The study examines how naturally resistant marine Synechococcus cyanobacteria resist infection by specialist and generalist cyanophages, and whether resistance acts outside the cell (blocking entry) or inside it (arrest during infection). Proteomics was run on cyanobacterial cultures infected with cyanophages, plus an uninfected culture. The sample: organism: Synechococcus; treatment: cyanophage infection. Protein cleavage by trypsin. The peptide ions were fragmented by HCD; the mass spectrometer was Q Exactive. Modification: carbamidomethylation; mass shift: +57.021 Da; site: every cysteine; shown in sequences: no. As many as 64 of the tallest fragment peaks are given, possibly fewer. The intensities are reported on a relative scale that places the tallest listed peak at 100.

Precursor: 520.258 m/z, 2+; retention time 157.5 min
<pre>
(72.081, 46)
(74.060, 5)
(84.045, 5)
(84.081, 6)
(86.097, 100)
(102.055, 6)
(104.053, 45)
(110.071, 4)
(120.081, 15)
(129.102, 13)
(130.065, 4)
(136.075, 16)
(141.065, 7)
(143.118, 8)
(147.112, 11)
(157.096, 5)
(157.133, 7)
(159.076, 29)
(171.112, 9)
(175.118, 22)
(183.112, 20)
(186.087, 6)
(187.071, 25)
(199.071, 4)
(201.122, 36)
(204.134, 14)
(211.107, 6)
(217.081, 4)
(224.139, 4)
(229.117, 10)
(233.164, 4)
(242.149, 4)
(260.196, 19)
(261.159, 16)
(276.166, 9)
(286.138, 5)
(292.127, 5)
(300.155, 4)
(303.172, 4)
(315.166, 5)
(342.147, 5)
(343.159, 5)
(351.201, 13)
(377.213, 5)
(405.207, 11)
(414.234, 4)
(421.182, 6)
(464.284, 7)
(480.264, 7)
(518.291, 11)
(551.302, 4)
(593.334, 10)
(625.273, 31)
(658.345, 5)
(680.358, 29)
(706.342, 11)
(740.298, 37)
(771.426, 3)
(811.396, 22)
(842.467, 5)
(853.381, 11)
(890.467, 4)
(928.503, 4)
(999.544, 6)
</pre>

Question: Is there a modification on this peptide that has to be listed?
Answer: Modifications to report: none.

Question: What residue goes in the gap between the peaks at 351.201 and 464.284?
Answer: Peak-to-peak difference 113.083; matches leucine or isoleucine (L/I), residue mass 113.084.

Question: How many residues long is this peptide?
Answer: A total of 9 residues.

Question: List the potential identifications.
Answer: EVMSELFGK
Confidence: 99%
Lower-ranked matches: -

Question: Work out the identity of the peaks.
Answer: 72.081 = imm(V); 84.045 = imm(E-H2O); 84.081 = imm(K-NH3); 86.097 = imm(L/I); 102.055 = a1; 104.053 = imm(M); 120.081 = imm(F); 129.102 = y1-H2O; 147.112 = y1; 199.071 = internal-SE-H2O; 201.122 = a2; 204.134 = y2; 211.107 = b2-H2O; 217.081 = internal-SE; 229.117 = b2; 233.164 = internal-LF-CO; 261.159 = internal-LF; 342.147 = b3-H2O; 351.201 = y3; 464.284 = y4; 680.358 = y6; 811.396 = y7
Likely interfering peptide: DALDGFMDR (2+), giving 175.118 = y1; 187.071 = b2; 300.155 = b3; 421.182 = y3; 625.273 = y5; 740.298 = y6; 853.381 = y7